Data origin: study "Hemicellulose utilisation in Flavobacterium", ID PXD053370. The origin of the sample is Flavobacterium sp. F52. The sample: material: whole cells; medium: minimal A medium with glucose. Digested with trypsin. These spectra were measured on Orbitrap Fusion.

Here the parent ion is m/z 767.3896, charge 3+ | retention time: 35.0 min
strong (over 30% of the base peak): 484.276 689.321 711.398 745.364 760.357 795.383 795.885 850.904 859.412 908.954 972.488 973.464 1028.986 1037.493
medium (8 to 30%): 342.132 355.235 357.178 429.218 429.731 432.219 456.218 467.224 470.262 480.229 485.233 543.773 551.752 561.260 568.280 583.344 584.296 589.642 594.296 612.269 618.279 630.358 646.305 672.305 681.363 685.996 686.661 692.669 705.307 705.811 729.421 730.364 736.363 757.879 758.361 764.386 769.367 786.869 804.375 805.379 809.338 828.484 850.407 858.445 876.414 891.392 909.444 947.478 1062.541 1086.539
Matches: {"IIQEVQPDEIYNLGAM[Oxidation]SHVK": "strong"}
Error: -2.1 ppm | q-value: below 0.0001
Fragment assignments: {"y7": 745.364, "y8": 858.445, "y8++": 429.731, "y9": 972.488, "y10++": 568.280, "y14++": 795.383, "y15++": 859.412, "y16++": 908.954, "y17++": 973.464, "y18++": 1037.493, "b3": 355.235, "b4": 484.276, "b5": 583.344, "b6": 711.398, "y7-CH4SO": 681.363, "y14-NH3++": 786.869, "y15-H2O++": 850.407, "y15-NH3++": 850.904, "y18-NH3++": 1028.986, "int. QEV": 357.178, "int. IQEV": 470.262, "int. QEVQ": 485.233, "int. PDEIY": 618.279, "y14++ isotope": 795.885}